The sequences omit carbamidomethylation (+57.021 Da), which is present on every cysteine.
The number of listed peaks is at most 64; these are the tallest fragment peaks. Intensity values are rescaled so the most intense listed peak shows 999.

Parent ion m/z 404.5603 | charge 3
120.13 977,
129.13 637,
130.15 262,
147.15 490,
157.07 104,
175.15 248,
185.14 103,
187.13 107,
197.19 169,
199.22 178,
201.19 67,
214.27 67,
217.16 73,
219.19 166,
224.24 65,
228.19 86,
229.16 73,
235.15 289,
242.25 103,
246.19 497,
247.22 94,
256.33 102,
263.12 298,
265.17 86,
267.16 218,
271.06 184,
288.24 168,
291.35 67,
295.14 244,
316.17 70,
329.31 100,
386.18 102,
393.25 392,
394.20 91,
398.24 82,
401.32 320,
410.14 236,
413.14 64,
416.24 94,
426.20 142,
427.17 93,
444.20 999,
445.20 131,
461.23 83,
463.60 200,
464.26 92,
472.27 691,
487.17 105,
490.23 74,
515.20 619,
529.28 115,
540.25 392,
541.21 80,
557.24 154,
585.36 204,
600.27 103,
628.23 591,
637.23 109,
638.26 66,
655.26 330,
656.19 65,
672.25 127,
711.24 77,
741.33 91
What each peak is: {"147.15": "y1", "246.19": "y2", "393.25": "y3", "197.19": "y3(2+)", "540.25": "y4", "655.26": "y5", "242.25": "b2", "329.31": "b3", "444.20": "b4", "557.24": "b5", "672.25": "b6", "410.14": "b7(2+)", "129.13": "y1-H2O", "228.19": "y2-H2O", "224.24": "b2-H2O", "426.20": "b4-H2O", "401.32": "b7-H2O(2+)", "214.27": "a2", "416.24": "a4", "120.13": "F immonium", "394.20": "y3 13C", "445.20": "b4 13C", "541.21": "y4 13C", "656.19": "y5 13C"}
Suggested sequence: KISDIDFFVK (confident, 99%)
Error: -0.6 ppm | Matched intensity: 50% | Bonds covered: 8 of 9 | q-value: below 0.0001 | Source protein: Uncharacterized protein (SPN3US_0078, G5DEH1) | Location: 430-439 | Observed mass: 1210.659 Da

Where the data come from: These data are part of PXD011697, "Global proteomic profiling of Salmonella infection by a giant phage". Species: Salmonella phage SPN3US. Recorded for this sample: material: cells; medium: M9CA medium with glucose. Cleaved with trypsin. Run on Orbitrap Fusion Lumos. Fragment m/z values are accurate only to about 0.5.